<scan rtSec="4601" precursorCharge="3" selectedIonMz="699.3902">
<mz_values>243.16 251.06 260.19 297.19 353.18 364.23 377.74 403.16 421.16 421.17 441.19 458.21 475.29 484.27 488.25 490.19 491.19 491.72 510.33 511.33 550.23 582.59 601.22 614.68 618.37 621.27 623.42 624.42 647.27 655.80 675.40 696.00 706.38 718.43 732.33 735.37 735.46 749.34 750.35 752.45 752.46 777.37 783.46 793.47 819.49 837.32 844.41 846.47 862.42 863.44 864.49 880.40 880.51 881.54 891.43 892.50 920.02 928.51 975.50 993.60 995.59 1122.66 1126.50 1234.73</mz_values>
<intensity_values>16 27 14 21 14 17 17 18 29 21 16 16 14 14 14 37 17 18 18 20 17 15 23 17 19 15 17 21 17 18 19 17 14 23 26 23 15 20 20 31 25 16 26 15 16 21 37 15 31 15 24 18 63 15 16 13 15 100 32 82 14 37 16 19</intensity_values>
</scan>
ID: IQYQESILQLQELLHLK [highly likely]
Elemental formula: C96H158N24O28; Mass error: -9.0 ppm; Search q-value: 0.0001; Stretches of unproven order: I1-Y3, Q4-S6, L14-H15, L16-K17
Peak labels: 260.19 (y2); 510.33 (y4); 623.42 (y5); 752.46 (y6); 880.51 (y7); 993.60 (y8); 1234.73 (y10); 846.47 (y14²⁺); 749.34 (b6); 862.42 (b7); 975.50 (b8); 732.33 (b6-NH3); 844.41 (b7-H2O); 364.23 (internal-LLH); 403.16 (internal-YQE-H2O); 421.17 (internal-YQE); 484.27 (internal-LQEL)

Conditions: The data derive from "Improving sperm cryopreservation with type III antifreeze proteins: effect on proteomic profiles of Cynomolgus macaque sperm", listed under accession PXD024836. Recorded for this sample: organism: Macaca fascicularis; material: sperm. The protein sample was treated with trypsin for digestion. Instrument = timsTOF Pro.